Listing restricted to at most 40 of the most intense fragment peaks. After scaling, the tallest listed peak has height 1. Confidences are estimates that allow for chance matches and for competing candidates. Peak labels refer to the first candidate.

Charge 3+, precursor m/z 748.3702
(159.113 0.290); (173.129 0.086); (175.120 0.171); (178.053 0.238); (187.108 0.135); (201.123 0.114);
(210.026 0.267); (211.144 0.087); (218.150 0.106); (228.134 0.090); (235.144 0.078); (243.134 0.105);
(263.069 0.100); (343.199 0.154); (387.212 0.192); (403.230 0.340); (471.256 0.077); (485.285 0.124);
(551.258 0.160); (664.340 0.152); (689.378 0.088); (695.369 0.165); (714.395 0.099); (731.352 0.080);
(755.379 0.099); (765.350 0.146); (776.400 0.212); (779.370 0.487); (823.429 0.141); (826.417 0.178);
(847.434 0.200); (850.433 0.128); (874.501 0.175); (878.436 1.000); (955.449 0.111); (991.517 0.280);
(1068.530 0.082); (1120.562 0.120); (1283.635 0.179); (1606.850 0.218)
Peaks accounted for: 755.38 is y7, 826.42 is y8 +A, 955.45 is y9 +E, 1068.53 is y10 +L, 1283.64 is y12 +TN, 1606.85 is y15 +PLL, 847.43 is y16 2+ +S, 187.11 is b2 +SV, 159.11 is a2
Peptide: SVDM[Oxidation]TSPLLTNLEAGTHANQK
Probability correct: 0.90
Modified residues: oxidation on M4 | Mass error: -0.5 ppm | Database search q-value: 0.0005 | Protein: Uncharacterized vacuolar membrane protein YML018C (YML018C, Q03730) | Measured neutral mass: 2242.089 Da | Order not shown by the fragments: S1-V2, D3-T5, P7-L9, T10-N11, G15-K21

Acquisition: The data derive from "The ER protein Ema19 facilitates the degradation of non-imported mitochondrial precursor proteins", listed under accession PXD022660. Organisms in this study: Chlamydomonas reinhardtii and Saccharomyces cerevisiae. Enzymatic digestion was performed using trypsin. The peptides were measured on Q Exactive HF. Fragments with a clear isotope pattern were recalculated as singly charged ions.